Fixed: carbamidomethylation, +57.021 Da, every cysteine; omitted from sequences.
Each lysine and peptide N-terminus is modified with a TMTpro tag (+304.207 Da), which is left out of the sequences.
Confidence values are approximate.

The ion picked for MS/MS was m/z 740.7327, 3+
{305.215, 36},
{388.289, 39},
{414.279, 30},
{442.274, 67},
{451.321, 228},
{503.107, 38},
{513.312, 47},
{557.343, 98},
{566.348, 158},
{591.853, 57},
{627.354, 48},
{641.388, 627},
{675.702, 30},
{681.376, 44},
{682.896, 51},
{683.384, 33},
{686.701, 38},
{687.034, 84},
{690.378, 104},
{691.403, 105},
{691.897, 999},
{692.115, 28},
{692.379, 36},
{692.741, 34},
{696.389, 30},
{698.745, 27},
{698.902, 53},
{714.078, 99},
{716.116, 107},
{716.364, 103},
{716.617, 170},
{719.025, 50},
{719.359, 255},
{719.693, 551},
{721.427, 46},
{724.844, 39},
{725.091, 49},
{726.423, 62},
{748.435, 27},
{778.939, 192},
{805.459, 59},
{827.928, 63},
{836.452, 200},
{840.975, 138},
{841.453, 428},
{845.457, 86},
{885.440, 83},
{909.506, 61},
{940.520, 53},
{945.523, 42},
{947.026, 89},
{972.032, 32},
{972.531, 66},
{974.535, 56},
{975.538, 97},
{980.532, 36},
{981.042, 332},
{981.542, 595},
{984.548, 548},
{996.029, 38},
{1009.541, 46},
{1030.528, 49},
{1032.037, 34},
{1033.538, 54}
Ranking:
* HANVDVS[Phospho]KDDK | near certain
Modified residues: phosphorylation on S7
Elemental formula: C74[13C]21H158N19[15N]6O32P
Calculated monoisotopic mass: 2219.1769 Da
Precursor error: -0.3 ppm
Cleavages seen: 10 of 10
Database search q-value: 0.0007
Observed mass: 2219.176 Da
Annotation: {"y1": 451.32, "y2": 566.35, "y3": 681.38, "y4++": 557.34, "y6++": 690.38, "b1": 442.27, "b2": 513.31, "b3": 627.35, "b4": 726.42, "b5": 841.45, "b6": 940.52, "b9++": 827.93, "b10++": 885.44, "y5-H3PO4++": 591.85, "y6-H3PO4++": 641.39, "y7-H3PO4++": 698.90, "y8-H3PO4++": 748.44, "y9-H3PO4++": 805.46, "y10-H3PO4++": 840.98, "b7-H3PO4": 1009.54, "b8-H3PO4++": 721.43, "b9-H3PO4++": 778.94, "b10-H3PO4++": 836.45, "a1": 414.28, "cleaved tag": 305.22}

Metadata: Sampled organism(s): Plasmodium falciparum 3D7. Recorded for this sample: strain: 3D7; material: schizonts; treatment: compound 2 for 2 h then washout for 15 min; extract: phosphopeptides (SMOAC TiO2 and Fe-NTA), high pH reversed-phase fraction; tmt mix: PKG-GFP control, pkg T695A and pkg T695E lines (rapamycin treated), 3 biological x 2 technical replicates; fraction: 4. Digestion protease: trypsin. Fragment spectra were generated by CID and measured on Orbitrap Eclipse.